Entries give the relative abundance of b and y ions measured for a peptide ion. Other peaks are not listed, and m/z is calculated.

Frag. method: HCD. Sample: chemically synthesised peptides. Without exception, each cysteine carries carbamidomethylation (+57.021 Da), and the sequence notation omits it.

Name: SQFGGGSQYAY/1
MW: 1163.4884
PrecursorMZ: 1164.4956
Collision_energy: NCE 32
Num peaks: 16
182.081 116 y1
216.098 999 b2
253.118 109 y2
363.166 381 b3
416.182 112 y3
420.188 100 b4
477.209 133 b5
534.231 653 b6
544.240 62 y4
621.263 394 b7
688.294 18 y6
749.321 228 b8
802.337 70 y8
912.385 195 b9
949.405 75 y9
983.422 53 b10

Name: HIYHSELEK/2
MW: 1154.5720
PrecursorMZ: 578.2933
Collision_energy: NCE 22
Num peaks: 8
147.113 135 y1
251.150 764 b2
414.214 139 b3
505.241 147 b8^2
742.373 168 y6
905.436 999 y7
1009.474 149 b8
1018.520 166 y8

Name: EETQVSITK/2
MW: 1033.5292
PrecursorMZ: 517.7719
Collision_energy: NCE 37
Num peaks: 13
147.113 317 y1
248.160 999 y2
259.092 168 b2
338.205 10 y6^2
361.245 205 y3
388.729 11 y7^2
448.277 674 y4
488.199 22 b4
547.345 454 y5
587.267 9 b5
675.404 100 y6
776.451 174 y7
905.494 14 y8

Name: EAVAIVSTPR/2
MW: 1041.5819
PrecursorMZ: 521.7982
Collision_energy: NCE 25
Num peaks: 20
175.119 7 y1
201.087 282 b2
272.172 54 y2
280.164 5 y5^2
300.155 200 b3
336.706 40 y6^2
371.193 198 b4
372.224 19 y7^2
373.219 95 y3
421.758 43 y8^2
457.277 7 y9^2
460.251 456 y4
484.277 119 b5
559.320 999 y5
583.345 34 b6
670.377 8 b7
672.404 448 y6
743.441 525 y7
842.509 115 y8
913.547 3 y9

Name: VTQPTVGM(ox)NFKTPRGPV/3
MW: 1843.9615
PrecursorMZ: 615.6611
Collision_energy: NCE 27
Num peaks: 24
201.123 51 b2
215.139 5 y2
272.160 2 y3
329.182 16 b3
377.732 3 y7^2
426.235 3 b4
508.288 5 y9^2
525.314 34 y5
581.805 7 y10^2
610.311 178 b11^2
610.316 178 y11^2
626.362 28 y6
659.850 62 y12^2
683.372 3 b7
709.361 5 b13^2
710.374 69 y13^2
754.457 9 y7
758.901 999 y14^2
822.930 48 y15^2
873.454 16 y16^2
901.525 4 y8
1015.568 4 y9
1219.614 5 b11
1219.625 5 y11

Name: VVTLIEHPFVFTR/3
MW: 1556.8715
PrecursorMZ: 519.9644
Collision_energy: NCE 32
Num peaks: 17
175.119 72 y1
199.144 253 b2
300.192 42 b3
383.716 96 y6^2
423.235 69 y3
452.245 249 y7^2
516.767 83 y8^2
522.303 65 y4
573.309 259 y9^2
629.851 105 y10^2
669.372 74 y5
680.375 510 y11^2
729.909 81 y12^2
766.425 999 y6
903.484 234 y7
1032.526 220 y8
1145.610 111 y9

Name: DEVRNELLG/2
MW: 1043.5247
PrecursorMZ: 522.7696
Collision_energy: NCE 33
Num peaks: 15
189.123 490 y2
245.077 170 b2
302.207 6 y3
307.648 17 b5^2
344.145 15 b3
372.170 318 b6^2
428.712 32 b7^2
465.256 4 y8^2
500.246 45 b4
614.289 54 b5
701.394 40 y6
743.332 990 b6
800.462 52 y7
856.416 999 b7
969.500 5 b8

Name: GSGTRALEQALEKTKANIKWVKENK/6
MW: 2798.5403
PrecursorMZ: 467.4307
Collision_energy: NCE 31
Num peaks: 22
145.061 429 b2
147.113 265 y1
261.156 365 y2
390.198 195 y3
402.224 225 y6^2
486.952 116 y12^3
518.293 423 y4
529.651 174 y13^3
572.665 409 y14^3
579.835 108 y9^2
610.360 832 y15^3
615.354 185 y10^2
617.362 314 y5
634.039 999 y16^3
676.725 231 y17^3
679.401 117 y11^2
719.739 146 y18^3
729.925 313 y12^2
793.972 191 y13^2
803.441 499 y6
858.494 96 y14^2
931.536 133 y7